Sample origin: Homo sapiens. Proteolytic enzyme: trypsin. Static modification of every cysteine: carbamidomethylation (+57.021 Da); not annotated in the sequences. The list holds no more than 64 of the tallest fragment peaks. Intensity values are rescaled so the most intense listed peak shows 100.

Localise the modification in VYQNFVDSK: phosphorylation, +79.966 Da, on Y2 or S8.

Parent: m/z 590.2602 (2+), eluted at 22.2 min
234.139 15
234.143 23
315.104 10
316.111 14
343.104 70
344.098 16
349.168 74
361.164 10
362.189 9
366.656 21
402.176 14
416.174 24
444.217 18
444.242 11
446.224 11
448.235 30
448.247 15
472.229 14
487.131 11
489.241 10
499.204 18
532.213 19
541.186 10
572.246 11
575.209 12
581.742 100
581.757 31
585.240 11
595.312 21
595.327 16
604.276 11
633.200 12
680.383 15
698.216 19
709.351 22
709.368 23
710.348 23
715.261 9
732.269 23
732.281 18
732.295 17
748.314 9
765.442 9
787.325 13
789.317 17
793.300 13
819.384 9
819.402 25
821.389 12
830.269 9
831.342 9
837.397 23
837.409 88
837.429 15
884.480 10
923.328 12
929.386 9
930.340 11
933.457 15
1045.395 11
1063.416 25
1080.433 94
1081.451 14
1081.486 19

The modification resides on Y2; written in full, VY[+79.9663]QNFVDSK. It is Y2, and not S8, that fits b2 at 343.104, y3 at 349.168 and y7 at 837.409.

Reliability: 99%
Peak labels: parent-NH3^2 = 581.74, y8 = 1080.43, y7 = 837.41, y3 = 349.17, b2 = 343.10, y4 = 448.24, y8-NH3 = 1063.42, y7-H2O = 819.40, y2 = 234.14, y6 = 709.35, y5 = 595.31, y8-NH3^2 = 532.21, b5 = 732.28, int(Y[+79.9663]QNF) = 633.20, a2 = 315.10, int(QNFV) = 489.24, b6 = 831.34